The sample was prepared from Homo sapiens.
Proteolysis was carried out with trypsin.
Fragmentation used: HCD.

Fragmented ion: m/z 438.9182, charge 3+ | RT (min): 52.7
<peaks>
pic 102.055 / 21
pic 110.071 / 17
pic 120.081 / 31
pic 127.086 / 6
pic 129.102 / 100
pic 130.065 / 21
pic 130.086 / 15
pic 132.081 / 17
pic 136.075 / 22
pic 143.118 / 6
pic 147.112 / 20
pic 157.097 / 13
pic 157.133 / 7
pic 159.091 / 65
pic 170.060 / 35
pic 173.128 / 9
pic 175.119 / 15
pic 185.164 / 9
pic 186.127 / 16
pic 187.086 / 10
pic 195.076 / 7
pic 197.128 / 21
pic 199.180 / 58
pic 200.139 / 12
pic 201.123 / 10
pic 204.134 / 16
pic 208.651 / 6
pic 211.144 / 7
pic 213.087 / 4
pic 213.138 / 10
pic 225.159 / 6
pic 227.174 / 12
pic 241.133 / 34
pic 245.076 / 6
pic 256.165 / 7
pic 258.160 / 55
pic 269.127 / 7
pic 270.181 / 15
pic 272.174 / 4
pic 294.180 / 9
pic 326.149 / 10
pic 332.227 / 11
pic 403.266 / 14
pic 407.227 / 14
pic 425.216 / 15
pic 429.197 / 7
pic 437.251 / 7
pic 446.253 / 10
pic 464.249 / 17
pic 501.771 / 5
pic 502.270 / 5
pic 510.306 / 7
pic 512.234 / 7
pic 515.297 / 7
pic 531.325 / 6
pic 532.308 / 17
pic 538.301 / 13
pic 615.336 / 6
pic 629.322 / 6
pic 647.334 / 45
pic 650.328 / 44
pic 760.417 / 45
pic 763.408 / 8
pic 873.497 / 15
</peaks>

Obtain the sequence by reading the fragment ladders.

The precursor, m/z 438.9182 with charge state 3+, has neutral mass 1313.733 Da.

y series read C-terminus first; origin at water plus a proton (19.018):
y1 147.112: +128.094 = K
y2 204.134: +57.022 = G
y3 332.227: +128.093 = K
y4 403.266: +71.039 = A
y5 532.308: +129.042 = E
y6 647.334: +115.026 = D
y7 760.417: +113.083 = L/I
y8 873.497: +113.080 = L/I
How far from the last y ion to MH+? 441.24 = a gap, not read here

Sequence with mass gaps: (441.24 Da)LLDEAKGK. L = Leu or Ile.

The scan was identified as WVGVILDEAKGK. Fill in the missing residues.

The gap of 441.24 is WVGV, calculated 441.238.
The whole peptide comes to 1313.734 Da, against 1313.733 measured.

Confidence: very high, 99%
Annotation: 147.112 -> y_1 +K, 204.134 -> y_2 +G, 332.227 -> y_3 +K, 403.266 -> y_4 +A, 532.308 -> y_5 +E, 647.334 -> y_6 +D, 760.417 -> y_7 +L, 873.497 -> y_8 +I, 437.251 -> y_8^2, 515.297 -> y_10^2 +GV, 129.102 -> y_1-H2O, 130.086 -> y_1-NH3, 629.322 -> y_6-H2O, 258.160 -> a_2, 256.165 -> internal VGV, 270.181 -> internal GVI, 429.197 -> internal LDEA, 102.055 -> immonium E, 159.091 -> immonium W